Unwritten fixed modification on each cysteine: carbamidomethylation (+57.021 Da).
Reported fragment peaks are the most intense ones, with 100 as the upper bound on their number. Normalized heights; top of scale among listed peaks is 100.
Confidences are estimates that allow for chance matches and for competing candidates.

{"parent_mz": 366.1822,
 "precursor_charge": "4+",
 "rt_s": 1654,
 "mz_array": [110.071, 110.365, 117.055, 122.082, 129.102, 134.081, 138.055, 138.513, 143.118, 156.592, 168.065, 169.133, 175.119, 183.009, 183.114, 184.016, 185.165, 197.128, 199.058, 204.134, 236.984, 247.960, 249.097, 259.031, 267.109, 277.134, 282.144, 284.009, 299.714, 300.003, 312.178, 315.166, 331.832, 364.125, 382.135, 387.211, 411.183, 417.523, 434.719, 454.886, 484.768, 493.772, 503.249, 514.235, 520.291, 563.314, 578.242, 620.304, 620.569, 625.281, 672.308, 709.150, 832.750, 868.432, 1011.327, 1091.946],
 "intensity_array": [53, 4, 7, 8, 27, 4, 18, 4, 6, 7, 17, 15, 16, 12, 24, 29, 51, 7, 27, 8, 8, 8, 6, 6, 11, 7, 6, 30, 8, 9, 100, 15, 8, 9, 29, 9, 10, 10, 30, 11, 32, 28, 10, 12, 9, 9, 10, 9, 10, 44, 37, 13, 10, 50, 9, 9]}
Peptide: VLDQ[Deamidated]HPVGTSDHR [near certain]
Mass error: -0.8 ppm | Share of listed intensity explained: 49% | Backbone bonds with an ion: 8 of 12 | From protein: MHC class I polypeptide-related sequence A (MICA, Q29983) | Protein positions: 348-360 | Neutral mass: 1460.700 Da
What each peak is: y1 (175.119); y2 (312.178); y2(2+) (156.592); y4 (514.235); y6 (672.308); y8 (868.432); y8(2+) (434.719); y9(2+) (503.249); y11(2+) (625.281); y12(3+) (454.886); a2 (185.165); int. PV-CO (169.133); int. PV (197.128); int. Q[Deamidated]H (267.109); int. DQ[Deamidated]H (382.135); imm. H (110.071)

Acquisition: The sample derives from Homo sapiens. The method of fragmentation was HCD.